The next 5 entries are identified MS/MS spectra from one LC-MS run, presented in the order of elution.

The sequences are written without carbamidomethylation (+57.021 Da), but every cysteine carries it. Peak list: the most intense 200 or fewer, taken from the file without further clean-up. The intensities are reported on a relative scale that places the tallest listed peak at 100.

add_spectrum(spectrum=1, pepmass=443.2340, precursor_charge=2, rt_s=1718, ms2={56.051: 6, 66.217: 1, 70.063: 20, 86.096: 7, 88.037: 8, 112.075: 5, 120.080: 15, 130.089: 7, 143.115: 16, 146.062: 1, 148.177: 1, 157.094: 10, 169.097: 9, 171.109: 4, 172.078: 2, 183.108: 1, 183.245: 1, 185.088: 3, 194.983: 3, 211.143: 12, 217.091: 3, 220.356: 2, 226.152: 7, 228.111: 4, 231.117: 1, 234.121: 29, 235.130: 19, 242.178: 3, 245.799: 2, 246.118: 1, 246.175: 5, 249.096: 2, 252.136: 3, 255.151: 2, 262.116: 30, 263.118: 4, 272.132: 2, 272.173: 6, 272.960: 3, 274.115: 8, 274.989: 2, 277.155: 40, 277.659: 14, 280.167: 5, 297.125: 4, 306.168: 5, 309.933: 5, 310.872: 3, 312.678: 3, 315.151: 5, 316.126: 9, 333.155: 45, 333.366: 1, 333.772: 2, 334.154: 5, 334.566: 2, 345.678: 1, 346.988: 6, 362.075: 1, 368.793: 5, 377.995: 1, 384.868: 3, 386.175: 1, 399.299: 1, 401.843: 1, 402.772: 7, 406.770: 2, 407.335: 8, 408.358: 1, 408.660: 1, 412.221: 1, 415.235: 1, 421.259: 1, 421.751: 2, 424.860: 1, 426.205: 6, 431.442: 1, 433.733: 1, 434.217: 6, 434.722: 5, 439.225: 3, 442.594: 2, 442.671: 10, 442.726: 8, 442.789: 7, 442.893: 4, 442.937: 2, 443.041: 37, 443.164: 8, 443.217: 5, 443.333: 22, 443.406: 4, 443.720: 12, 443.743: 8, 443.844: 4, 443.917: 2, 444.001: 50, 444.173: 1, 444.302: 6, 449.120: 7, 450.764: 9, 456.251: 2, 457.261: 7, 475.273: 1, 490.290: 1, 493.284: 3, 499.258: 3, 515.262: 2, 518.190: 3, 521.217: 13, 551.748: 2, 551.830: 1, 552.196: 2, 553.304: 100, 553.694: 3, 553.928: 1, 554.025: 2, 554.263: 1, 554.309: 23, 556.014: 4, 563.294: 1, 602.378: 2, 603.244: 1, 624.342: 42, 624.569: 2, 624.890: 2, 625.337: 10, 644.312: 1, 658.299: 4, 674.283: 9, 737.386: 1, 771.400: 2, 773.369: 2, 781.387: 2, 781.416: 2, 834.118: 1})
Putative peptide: NFAPPSPR (almost certain)
Source protein: MORF/ORRM1/DAG-like MORF domain-containing protein (L484_003751, W9ST80) | Measured neutral mass: 884.453 Da | Order taken from the database: P5-S6, P7-R8
Annotated peaks: imm. P at 70.063, imm. F at 120.080, internal-AP at 169.097, a2 at 234.121, b2 at 262.116, b2 isotope at 263.118, y2 at 272.173, y5++ at 277.155, y5++ isotope at 277.659, y6++ at 312.678, b3-NH3 at 316.126, b3 at 333.155, precursor-H2O++ at 434.217, precursor-H2O++ isotope at 434.722, y4-NH3 at 439.225, y4 at 456.251, y5 at 553.304, y6 at 624.342, y7 at 771.400

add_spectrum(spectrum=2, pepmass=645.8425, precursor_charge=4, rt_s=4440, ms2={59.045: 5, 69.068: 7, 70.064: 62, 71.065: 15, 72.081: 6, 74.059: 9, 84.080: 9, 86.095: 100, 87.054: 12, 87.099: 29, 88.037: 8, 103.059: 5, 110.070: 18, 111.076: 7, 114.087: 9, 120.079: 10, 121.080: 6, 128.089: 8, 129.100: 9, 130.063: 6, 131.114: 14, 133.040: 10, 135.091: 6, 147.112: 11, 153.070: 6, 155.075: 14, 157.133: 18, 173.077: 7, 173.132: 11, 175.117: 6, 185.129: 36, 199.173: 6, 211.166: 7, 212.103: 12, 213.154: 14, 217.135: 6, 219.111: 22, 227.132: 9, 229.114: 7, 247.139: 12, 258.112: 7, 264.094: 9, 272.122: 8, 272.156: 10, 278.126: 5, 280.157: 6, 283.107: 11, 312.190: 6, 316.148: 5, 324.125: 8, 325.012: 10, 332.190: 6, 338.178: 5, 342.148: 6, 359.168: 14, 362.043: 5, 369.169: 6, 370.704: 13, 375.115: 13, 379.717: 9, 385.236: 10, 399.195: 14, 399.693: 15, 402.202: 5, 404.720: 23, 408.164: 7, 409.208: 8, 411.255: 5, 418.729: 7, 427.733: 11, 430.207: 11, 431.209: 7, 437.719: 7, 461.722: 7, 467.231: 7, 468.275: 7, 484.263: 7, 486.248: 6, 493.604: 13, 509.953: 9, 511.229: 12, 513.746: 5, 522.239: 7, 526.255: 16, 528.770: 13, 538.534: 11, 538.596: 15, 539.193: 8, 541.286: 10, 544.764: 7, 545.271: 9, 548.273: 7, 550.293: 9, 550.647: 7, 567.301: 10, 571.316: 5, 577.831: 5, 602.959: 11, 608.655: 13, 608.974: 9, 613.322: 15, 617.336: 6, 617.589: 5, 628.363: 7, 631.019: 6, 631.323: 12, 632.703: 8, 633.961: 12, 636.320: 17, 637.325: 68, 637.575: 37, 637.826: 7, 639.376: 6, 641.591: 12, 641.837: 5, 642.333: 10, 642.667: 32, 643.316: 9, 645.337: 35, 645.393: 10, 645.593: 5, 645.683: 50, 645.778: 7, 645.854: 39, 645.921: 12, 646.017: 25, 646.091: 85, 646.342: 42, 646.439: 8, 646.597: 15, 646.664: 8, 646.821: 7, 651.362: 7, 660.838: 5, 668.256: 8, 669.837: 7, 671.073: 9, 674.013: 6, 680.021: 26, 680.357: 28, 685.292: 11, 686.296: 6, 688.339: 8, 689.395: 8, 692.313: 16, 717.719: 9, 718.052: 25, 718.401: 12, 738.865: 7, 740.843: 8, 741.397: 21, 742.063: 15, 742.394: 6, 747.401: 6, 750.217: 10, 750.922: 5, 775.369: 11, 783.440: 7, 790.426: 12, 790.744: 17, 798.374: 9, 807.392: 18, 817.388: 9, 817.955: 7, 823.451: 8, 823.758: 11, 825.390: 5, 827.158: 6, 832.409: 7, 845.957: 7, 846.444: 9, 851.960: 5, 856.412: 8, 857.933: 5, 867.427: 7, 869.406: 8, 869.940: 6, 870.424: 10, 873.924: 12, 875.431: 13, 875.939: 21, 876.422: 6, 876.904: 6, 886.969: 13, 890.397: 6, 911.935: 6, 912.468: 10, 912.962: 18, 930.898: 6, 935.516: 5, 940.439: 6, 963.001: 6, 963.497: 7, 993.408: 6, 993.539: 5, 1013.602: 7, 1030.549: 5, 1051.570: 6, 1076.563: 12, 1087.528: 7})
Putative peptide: NPFAIITPLHASHIQAALYCSQK (almost certain)
Source protein: DA protein (A0A6C0TJ96) | Measured neutral mass: 2579.341 Da | Order taken from the database: N1-P2, P8-L9, A11-Q15, C20-Q22
Annotated peaks: imm. P at 70.064, y1++ at 74.059, imm. K-NH3 at 84.080, imm. L/I at 86.095, a1 at 87.054, imm. H at 110.070, imm. F at 120.079, y1-H2O at 129.100, y1 at 147.112, b2 at 212.103, internal-ITP at 312.190, internal-SHI at 338.178, b3-NH3 at 342.148, b3 at 359.168, y6++ at 399.693, b4 at 430.207, y8-H2O++ at 461.722, y4 at 522.239, y9-NH3++ at 526.255, y14+++ at 538.596, internal-YCSQ at 539.193, b16+++ at 571.316, y16+++ at 608.655, precursor-NH3++++ at 641.591, precursor-NH3++++ isotope at 641.837, y17+++ at 642.333, y5-NH3 at 668.256, y18+++ at 680.021, y18+++ isotope at 680.357, y5 at 685.292, y5 isotope at 686.296, y19+++ at 717.719, y13++ at 738.865, y20+++ at 741.397, y21+++ at 790.426, y6 at 798.374, y14++ at 807.392, y7 at 869.406, y16++ at 912.468, y16++ isotope at 912.962, y8 at 940.439, y17++ at 963.001, y17++ isotope at 963.497

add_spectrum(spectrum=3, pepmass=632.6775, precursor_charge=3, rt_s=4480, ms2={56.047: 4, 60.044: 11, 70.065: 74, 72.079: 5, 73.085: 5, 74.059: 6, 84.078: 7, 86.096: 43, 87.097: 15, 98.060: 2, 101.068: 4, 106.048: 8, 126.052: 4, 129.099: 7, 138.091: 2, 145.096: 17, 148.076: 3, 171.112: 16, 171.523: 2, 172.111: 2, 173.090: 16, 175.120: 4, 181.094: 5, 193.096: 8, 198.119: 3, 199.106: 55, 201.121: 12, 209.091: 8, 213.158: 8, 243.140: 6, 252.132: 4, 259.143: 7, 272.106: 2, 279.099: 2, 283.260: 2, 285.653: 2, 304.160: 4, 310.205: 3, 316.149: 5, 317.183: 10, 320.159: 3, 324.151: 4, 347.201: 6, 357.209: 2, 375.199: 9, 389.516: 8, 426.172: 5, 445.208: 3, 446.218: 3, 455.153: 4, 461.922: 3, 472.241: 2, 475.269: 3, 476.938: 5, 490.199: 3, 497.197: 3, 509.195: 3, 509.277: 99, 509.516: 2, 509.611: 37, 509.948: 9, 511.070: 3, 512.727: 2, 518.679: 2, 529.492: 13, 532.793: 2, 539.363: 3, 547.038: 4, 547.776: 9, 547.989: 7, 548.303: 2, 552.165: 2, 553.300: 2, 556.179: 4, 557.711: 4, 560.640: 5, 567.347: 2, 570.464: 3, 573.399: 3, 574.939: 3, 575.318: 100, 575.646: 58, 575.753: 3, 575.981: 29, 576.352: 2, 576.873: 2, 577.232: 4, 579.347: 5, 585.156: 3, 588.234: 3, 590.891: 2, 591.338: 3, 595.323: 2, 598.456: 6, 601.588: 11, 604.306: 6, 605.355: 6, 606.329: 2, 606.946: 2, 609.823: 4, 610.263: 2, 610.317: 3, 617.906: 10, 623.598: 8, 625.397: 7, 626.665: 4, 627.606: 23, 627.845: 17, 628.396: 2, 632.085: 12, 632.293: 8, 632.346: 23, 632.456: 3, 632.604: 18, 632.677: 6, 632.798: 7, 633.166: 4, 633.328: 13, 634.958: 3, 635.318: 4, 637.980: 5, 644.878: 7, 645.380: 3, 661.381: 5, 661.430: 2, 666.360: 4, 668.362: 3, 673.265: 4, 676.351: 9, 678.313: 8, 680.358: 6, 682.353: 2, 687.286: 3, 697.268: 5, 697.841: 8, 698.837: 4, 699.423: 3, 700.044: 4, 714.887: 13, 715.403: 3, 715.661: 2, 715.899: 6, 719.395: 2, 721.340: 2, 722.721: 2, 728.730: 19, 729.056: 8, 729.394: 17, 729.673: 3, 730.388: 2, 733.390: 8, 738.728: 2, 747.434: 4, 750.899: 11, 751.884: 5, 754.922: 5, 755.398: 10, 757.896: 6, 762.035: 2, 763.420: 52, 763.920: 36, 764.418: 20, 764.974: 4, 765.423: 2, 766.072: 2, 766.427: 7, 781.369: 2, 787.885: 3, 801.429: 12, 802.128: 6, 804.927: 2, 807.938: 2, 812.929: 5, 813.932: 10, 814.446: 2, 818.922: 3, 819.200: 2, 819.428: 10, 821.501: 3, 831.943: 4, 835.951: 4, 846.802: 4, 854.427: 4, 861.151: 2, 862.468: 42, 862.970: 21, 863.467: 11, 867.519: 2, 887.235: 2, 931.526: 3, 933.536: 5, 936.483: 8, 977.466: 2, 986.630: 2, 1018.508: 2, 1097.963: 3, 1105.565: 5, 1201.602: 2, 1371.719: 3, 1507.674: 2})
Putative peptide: TAPTPPIGLWDRFPTAR (almost certain)
Source protein: SHSP domain-containing protein (L484_027612, W9RCI5) | Measured neutral mass: 1895.011 Da | Order taken from the database: T1-A2, G8-W10, R12-P14, T15-A16
Annotated peaks: imm. P at 70.065, a1 at 74.059, imm. L/I at 86.096, a2 at 145.096, b2 at 173.090, y1 at 175.120, b3-H2O at 252.132, y3 at 347.201, y10++ at 609.823, precursor-H2O+++ at 626.665, precursor+++ at 632.677, y11++ at 666.360, internal-PIGLWD at 682.353, y12++ at 714.887, y6-NH3 at 730.388, y6 at 747.434, y13++ at 763.420, y13++ isotope at 763.920, y13++ 2nd isotope at 764.418, y14-H2O++ at 804.927, y14++ at 813.932, y7 at 862.468, y7 isotope at 863.467, y10-NH3 at 1201.602

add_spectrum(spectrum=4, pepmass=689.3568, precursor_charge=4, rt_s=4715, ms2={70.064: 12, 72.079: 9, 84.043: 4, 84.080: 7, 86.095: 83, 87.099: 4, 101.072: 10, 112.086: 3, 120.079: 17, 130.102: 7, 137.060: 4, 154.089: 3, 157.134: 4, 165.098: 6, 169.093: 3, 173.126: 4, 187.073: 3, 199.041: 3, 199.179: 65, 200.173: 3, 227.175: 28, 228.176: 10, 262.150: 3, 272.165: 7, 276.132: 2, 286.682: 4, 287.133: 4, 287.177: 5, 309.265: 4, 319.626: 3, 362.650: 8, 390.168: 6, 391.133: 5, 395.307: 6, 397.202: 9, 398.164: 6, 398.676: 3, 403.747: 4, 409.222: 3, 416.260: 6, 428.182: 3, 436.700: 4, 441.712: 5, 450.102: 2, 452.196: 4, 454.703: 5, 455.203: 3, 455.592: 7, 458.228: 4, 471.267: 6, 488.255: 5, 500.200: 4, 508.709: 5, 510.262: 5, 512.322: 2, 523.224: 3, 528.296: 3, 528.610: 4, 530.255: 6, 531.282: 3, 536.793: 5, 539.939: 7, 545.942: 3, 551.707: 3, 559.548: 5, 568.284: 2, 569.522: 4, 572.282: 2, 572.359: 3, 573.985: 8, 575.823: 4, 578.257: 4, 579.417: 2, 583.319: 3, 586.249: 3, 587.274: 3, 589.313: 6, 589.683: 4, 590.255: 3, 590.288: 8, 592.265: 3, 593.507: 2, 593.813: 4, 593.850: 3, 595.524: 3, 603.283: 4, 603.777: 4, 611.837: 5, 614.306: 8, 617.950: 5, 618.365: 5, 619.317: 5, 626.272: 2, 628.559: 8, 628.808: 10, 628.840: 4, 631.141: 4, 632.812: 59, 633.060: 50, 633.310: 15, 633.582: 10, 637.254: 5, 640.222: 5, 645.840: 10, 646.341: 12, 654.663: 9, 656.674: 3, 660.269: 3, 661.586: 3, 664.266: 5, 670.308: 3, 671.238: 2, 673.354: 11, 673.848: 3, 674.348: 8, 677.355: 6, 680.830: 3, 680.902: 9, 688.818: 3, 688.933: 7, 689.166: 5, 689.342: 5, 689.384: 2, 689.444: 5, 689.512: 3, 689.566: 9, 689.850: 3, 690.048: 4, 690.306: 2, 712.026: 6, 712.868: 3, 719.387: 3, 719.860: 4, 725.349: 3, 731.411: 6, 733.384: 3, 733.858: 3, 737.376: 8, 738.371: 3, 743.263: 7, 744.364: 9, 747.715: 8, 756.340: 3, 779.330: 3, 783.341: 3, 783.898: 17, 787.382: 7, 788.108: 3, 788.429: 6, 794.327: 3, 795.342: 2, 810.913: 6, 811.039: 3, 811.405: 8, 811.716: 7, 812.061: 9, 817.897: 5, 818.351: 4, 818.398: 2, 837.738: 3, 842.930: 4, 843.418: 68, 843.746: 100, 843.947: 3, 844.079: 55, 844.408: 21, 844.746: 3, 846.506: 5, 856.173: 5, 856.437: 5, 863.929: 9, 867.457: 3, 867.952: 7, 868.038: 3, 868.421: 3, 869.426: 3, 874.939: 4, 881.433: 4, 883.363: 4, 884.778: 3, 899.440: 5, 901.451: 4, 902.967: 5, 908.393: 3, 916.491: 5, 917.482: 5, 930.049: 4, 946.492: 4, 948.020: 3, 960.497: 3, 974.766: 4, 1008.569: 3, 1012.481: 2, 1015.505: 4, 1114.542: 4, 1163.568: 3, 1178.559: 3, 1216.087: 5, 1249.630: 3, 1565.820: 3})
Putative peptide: ILPADSEHSAIFQCIQGLSDGALRR (highly likely)
Measured neutral mass: 2753.398 Da | Order taken from the database: D5-H8, C14-I15, Q16-D20, G21-R25
Annotated peaks: imm. P at 70.064, imm. E-H2O at 84.043, imm. L/I at 86.095, imm. L/I isotope at 87.099, imm. R-NH3 at 112.086, imm. F at 120.079, a2 at 199.179, b2 at 227.175, b2 isotope at 228.176, y5++ at 286.682, internal-PADSE at 500.200, y10++ at 536.793, y5 at 572.359, y23++++ at 632.812, y23++++ isotope at 633.060, y23++++ 2nd isotope at 633.310, internal-PADSEH at 637.254, y12++ at 673.354, y13++ at 737.376, y21+++ at 787.382, y14++ at 810.913, y23+++ at 843.418, y23+++ isotope at 843.746, y23+++ 2nd isotope at 844.079, y23+++ 3rd isotope at 844.408, y15++ at 867.457, y16++ at 902.967, y17++ at 946.492, y20-NH3++ at 1114.542, y22++ at 1216.087

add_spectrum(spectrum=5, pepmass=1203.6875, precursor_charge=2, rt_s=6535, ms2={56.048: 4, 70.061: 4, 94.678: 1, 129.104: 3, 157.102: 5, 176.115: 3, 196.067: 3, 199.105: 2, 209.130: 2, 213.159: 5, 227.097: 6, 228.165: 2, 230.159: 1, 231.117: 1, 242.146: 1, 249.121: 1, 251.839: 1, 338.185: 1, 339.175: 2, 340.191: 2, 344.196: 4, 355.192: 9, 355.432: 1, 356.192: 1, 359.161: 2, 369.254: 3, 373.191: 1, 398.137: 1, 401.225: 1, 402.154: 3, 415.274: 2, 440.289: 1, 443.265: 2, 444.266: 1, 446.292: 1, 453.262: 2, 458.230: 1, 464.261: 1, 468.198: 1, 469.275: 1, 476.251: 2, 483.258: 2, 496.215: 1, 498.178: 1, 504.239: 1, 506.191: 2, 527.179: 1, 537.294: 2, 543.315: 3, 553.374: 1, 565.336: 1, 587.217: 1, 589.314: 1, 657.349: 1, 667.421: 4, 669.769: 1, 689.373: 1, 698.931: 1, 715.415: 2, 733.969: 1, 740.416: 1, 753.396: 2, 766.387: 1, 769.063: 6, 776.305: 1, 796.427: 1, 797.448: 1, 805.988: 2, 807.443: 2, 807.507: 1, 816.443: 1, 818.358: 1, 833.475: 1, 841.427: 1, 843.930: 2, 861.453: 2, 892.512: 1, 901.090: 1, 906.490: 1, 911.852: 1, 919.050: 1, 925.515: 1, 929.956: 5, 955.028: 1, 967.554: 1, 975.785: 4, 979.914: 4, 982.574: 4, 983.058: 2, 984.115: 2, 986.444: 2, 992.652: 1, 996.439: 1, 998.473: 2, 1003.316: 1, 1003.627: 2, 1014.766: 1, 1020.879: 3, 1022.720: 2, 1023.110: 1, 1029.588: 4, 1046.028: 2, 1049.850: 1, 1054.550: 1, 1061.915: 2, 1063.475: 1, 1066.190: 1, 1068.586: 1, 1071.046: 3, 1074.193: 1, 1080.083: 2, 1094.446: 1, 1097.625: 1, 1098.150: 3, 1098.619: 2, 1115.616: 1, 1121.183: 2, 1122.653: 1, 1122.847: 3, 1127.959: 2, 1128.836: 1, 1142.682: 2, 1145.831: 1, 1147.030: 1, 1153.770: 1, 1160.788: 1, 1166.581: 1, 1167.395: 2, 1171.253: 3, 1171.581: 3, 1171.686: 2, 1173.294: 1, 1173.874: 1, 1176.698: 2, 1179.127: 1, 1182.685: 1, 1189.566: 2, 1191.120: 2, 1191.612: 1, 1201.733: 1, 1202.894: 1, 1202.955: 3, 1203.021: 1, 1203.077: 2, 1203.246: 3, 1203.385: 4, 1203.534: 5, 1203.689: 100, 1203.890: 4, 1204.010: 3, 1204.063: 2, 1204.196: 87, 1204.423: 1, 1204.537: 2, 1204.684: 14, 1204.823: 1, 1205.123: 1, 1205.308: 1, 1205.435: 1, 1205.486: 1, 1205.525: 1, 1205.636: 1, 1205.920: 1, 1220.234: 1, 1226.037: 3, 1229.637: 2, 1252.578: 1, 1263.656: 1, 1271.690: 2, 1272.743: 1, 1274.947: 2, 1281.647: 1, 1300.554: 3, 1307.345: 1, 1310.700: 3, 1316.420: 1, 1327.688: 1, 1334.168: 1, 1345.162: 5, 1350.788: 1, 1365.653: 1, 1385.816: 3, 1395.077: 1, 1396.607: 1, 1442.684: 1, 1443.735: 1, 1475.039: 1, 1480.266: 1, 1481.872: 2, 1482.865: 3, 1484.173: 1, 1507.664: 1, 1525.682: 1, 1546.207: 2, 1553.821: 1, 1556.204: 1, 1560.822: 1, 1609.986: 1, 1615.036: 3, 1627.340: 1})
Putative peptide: LVMVGAPEKPLELPVFPLLMGR (highly likely)
Source protein: mannitol dehydrogenase (L484_002334, W9R066) | Measured neutral mass: 2405.360 Da | Order taken from the database: L1-V2, G5-K9, P10-L11, P14-V15, F16-R22
Annotated peaks: b2 at 213.159, b3 at 344.196, a4 at 415.274, b4 at 443.265, b4 isotope at 444.266, y7-NH3 at 816.443, y7 at 833.475, b9 at 925.515, y18++ at 982.574, y9 at 1029.588, y20++ at 1097.625, y10 at 1142.682, precursor++ at 1203.689, y11 at 1271.690, y13 at 1481.872, y13 isotope at 1482.865

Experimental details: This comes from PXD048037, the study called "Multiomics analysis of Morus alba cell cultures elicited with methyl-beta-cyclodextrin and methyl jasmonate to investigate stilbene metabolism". The biological material was derived from Morus alba. Conditions of this sample: material: suspension culture cells; extract: total protein, phenol extraction, tryptic digest; time: 72 h. Digestion was done with trypsin. Mass spectrometer: 6550 iFunnel Q-TOF LC/MS. Fragmentation method: CID.